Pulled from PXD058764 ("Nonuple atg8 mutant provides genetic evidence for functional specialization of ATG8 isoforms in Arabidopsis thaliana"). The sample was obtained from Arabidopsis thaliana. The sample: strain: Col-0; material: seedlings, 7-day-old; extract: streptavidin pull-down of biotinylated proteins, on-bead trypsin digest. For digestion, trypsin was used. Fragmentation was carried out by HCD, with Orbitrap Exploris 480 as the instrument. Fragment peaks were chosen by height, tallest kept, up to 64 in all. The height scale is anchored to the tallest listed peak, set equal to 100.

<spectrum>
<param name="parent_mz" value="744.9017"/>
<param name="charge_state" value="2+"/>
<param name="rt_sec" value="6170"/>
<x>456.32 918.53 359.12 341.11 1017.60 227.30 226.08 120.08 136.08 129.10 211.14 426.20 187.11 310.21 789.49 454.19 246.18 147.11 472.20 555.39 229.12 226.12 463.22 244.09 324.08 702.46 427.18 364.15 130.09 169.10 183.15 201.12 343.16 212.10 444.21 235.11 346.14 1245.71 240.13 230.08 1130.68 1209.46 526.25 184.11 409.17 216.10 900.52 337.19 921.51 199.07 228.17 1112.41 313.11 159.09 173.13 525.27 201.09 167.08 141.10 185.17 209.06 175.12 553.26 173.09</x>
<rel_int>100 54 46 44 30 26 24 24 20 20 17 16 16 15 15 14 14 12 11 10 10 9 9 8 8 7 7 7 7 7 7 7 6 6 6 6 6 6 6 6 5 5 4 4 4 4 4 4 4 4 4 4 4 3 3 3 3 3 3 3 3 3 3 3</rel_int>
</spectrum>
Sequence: ENDLVESFVPLVK [99%]
Chemical formula: C68H109N15O22 | Calculated mass: 1487.7872 Da | Precursor error: +1.1 ppm | Intensity explained: 75% | Precursor neutral mass: 1487.789 Da | Order not shown by the fragments: E1-N2, P10-L11
Labelled peaks: 120.08 (imm F); 129.10 (y1-H2O); 130.09 (y1-NH3); 147.11 (y1); 183.15 (internal-PL-CO); 201.12 (internal-DL-CO); 211.14 (internal-PL); 216.10 (a2); 226.08 (b2-H2O); 228.17 (y2-H2O); 229.12 (internal-DL); 230.08 (internal-ND); 235.11 (internal-SF); 244.09 (b2); 246.18 (y2); 310.21 (internal-VPL); 341.11 (b3-H2O); 343.16 (internal-NDL); 346.14 (internal-ESF-H2O); 359.12 (b3); 364.15 (internal-ESF); 444.21 (a4); 454.19 (b4-H2O); 456.32 (y4); 463.22 (internal-VESF); 472.20 (b4); 553.26 (b5-H2O); 555.39 (y5); 702.46 (y6); 789.49 (y7); 900.52 (y8-H2O); 918.53 (y8); 1017.60 (y9); 1130.68 (y10); 1245.71 (y11)